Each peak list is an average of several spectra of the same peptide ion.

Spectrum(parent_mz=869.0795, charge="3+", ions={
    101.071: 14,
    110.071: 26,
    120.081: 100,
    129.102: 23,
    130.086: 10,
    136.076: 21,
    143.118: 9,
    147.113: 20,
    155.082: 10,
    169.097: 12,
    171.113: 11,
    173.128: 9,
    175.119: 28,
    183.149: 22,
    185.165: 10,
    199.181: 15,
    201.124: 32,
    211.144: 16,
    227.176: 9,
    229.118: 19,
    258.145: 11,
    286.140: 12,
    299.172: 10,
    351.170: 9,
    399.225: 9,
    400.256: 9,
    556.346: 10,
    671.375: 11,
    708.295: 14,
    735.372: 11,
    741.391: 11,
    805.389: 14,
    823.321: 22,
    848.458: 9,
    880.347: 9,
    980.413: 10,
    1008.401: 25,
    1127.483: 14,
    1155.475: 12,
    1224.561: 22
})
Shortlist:
1. DRGDTYN[Deamidated]GQFFTSGPLIDGVLGM[Oxidation]K (90%)
PTMs: deamidation on N7 and oxidation on M23 | Elemental formula: C114H173N29O39S | Monoisotopic mass: 2604.2166 Da | Explained intensity: 56% | Bond coverage: 9 of 23 | Protein match: Colicin I receptor (cirA, P17315) | Species: Escherichia coli | Residues the ladder does not order: D1-Y6, F11-L16, D18-L21, G22-M23
Matched peaks:
imm. Q: 101.071
imm. F: 120.081
y1-H2O: 129.102
y1-NH3: 130.086
imm. Y: 136.076
y1: 147.113
internal IDG: 286.140
y3: 351.170
internal LIDG: 399.225
y4-CH4SO: 400.256
y6-CH4SO: 556.346
y7-CH4SO: 671.375
b6: 708.295
y7: 735.372
b7: 823.321
y8: 848.458
b8: 880.347
a9: 980.413
b9: 1008.401
a10: 1127.483
b10: 1155.475

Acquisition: Sample species: Escherichia coli. The fragments were produced by HCD.